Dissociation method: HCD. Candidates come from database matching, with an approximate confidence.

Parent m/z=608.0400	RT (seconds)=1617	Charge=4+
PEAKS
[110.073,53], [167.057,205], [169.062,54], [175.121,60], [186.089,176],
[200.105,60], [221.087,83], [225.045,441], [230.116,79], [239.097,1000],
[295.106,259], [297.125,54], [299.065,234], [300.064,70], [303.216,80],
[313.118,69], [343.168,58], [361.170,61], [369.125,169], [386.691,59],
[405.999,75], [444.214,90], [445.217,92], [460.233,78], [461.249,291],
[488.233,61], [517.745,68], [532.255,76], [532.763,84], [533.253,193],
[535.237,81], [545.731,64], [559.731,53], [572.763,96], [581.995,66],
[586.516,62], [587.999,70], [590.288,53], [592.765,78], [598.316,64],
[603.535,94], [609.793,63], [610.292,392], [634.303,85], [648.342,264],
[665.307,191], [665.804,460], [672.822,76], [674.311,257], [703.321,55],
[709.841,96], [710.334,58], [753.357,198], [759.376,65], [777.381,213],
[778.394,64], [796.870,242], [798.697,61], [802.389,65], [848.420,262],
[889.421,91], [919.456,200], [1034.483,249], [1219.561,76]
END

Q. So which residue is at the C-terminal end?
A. Arginine, i.e. R.

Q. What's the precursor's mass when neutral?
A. That works out to 2428.131 Da: (m/z − 1.00728) × 4.

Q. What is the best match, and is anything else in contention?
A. QGNLHTSVSSAQGQDAAQ(deam)SEEKR [99%]

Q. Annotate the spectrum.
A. 175.121 y_1, 303.216 y_2, 648.342 y_5, 777.381 y_6, 848.420 y_7, 919.456 y_8, 460.233 y_8^2+, 1034.483 y_9, 517.745 y_9^2+, 1219.561 y_11, 610.292 y_11^2+, 674.311 y_12^2+, 709.841 y_13^2+, 753.357 y_14^2+, 796.870 y_15^2+, 186.089 b_2, 634.303 b_13^2+, 759.376 y_6-H2O, 572.763 y_10-H2O^2+, 665.307 y_12-H2O^2+, 665.804 y_12-NH3^2+, 169.062 b_2-NH3, 533.253 b_5-NH3, 361.170 b_7-NH3^2+, 532.763 b_11-H2O^2+, 603.535 p-H2O^4+, 200.105 int. AQ, 110.073 imm. H